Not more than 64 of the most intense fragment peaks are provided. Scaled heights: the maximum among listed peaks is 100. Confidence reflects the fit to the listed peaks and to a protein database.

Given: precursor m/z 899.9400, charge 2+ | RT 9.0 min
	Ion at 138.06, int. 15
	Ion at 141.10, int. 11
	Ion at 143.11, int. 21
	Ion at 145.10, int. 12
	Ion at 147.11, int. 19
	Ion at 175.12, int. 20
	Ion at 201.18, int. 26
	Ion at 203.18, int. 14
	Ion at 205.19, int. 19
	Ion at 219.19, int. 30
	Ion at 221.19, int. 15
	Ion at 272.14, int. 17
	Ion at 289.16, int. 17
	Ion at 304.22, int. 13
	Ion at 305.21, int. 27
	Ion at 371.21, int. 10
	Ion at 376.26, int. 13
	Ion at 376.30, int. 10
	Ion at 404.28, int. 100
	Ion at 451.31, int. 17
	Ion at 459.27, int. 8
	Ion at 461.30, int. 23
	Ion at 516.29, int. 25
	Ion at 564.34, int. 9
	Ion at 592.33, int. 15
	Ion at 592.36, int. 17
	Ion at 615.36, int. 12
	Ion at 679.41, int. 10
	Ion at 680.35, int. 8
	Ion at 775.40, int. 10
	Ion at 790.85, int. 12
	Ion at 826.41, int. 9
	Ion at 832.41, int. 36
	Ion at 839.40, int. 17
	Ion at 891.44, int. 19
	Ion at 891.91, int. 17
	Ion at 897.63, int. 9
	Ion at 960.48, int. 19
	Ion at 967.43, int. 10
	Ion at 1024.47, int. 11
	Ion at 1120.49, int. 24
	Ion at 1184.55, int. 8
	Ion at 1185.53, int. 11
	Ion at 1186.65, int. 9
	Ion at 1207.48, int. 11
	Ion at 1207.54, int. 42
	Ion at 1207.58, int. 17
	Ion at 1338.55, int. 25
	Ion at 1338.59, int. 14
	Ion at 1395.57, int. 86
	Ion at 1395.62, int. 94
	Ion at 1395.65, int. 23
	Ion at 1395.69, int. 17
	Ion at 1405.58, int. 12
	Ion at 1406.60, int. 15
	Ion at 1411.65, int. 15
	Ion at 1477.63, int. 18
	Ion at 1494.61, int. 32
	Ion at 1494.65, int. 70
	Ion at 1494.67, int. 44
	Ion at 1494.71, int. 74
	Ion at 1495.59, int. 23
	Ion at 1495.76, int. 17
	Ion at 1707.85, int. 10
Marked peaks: y1 175.12; y2 289.16; y4 459.27; y5 516.29; y6 615.36; y7 775.40; y8 832.41; y9 960.48; y10 1120.49; y11 1207.54; y12 1338.59; y13 1395.57; b1 404.28; b2 461.30; b5 839.40; b7 1024.47; b11 1411.65; y2-NH3 272.14; a3 564.34; precursor-NH3^2 891.44; tag ion 305.21
Best match: (itraq8)-VGMSC(cam)QGC(cam)VGAVNR (prob. 99%)
PTMs: an iTRAQ 8-plex tag on the N-terminus, carbamidomethylation on C5 and carbamidomethylation on C8
Elemental formula: C64[13C]7H123N24[15N]O23S3
Calculated monoisotopic mass: 1797.8591 Da
Mass error: +3.5 ppm
Bond coverage: 13 of 13
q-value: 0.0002
Precursor neutral mass: 1797.865 Da

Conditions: The biological material was derived from Arachis hypogaea. Conditions of this sample: run type: fraction series; material: shell; extract: high-pH reversed-phase peptide fraction; itraq channels: mixed treatment conditions. Digestion was done with trypsin. Acquired on TripleTOF 5600.